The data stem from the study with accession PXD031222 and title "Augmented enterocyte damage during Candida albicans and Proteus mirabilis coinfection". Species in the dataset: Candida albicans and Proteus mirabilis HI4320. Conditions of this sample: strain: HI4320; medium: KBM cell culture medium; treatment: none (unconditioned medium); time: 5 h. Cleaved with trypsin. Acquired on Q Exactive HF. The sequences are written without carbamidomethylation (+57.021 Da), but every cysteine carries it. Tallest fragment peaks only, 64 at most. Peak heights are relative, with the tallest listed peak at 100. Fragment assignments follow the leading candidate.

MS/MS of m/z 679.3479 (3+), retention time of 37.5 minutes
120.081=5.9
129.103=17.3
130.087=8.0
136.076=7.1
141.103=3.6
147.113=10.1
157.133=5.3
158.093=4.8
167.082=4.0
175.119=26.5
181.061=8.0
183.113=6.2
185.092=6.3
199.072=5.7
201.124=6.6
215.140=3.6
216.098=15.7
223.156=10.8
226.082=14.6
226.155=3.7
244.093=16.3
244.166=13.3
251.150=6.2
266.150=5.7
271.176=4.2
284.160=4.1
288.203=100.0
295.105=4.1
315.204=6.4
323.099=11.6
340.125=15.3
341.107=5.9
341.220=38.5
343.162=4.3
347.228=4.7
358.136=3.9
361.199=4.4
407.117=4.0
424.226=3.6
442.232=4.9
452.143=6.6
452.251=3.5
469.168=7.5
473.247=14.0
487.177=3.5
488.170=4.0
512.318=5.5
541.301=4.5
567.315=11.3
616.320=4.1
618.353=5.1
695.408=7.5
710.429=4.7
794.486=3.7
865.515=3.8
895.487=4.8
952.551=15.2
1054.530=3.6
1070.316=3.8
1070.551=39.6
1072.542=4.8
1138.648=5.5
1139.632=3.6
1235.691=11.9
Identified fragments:
147.11	y1
244.17	y2
341.22	y3
567.32	y5
284.16	y5²⁺
695.41	y6
794.49	y7
865.52	y8
952.55	y9
1138.65	y11
1235.69	y12
618.35	y12²⁺
244.09	b2
358.14	b3
487.18	b4
129.10	y1-H2O
130.09	y1-NH3
226.16	y2-H2O
452.25	y4-H2O
226.08	b2-H2O
340.13	b3-H2O
341.11	b3-NH3
469.17	b4-H2O
216.10	a2
343.16	internal-NEV
442.23	internal-PSVSA
541.30	internal-PSVSAV
Interpretation: ENNEVSQPSVSAVKPEPPK 99%
Calculated monoisotopic mass: 2035.0222 Da
Mass error: -0.2 ppm
Intensity explained: 42%
Protein match: Lipoprotein (PMI1873, B4EZW1)
Taxon: Proteus mirabilis
Order not fixed by the main ion series: E1-N2, V5-Q7, S9-V10, P15-E16